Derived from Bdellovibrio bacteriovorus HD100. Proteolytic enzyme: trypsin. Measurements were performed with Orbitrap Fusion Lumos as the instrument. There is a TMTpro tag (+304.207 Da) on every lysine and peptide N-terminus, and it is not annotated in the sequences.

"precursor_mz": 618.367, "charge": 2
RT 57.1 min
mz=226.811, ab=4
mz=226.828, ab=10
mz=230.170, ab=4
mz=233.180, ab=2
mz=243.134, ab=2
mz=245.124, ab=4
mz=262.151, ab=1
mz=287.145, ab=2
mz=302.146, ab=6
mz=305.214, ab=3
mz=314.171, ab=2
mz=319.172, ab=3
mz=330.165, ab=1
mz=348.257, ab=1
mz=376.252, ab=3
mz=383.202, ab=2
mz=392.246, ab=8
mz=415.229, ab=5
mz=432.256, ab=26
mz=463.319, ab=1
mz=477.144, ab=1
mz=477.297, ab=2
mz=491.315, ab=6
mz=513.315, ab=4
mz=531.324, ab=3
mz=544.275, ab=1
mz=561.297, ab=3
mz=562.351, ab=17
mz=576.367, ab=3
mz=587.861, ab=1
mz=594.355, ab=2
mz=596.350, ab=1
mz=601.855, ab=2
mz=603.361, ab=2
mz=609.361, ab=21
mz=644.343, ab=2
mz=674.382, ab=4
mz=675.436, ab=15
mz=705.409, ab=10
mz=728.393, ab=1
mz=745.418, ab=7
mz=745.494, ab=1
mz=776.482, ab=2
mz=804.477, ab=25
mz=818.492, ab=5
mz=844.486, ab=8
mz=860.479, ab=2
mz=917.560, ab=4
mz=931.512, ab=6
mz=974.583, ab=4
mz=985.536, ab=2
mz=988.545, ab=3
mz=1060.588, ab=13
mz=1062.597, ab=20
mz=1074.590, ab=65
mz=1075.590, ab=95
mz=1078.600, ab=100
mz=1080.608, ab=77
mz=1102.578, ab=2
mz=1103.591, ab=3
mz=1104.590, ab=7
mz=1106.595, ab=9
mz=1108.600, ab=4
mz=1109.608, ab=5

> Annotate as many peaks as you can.
262.151	y2
319.172	y3
432.256	y4
561.297	y5
674.382	y6
745.418	y7
844.486	y8
392.246	b1
491.315	b2
562.351	b3
675.436	b4
804.477	b5
917.560	b6
974.583	b7
245.124	y2-NH3
302.146	y3-NH3
415.229	y4-NH3
544.275	y5-NH3
728.393	y7-NH3
463.319	a2
776.482	a5
609.361	parent-H2O(2+)
314.171	ALE internal
305.214	intact tag

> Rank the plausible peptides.
SVALELGSR
Est. probability: 99%

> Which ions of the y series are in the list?
y2, y3, y4, y5, y6, y7 and y8.

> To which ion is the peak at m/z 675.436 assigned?
m/z 675.436 is b4: the first 4 residues (SVAL), charge 1+.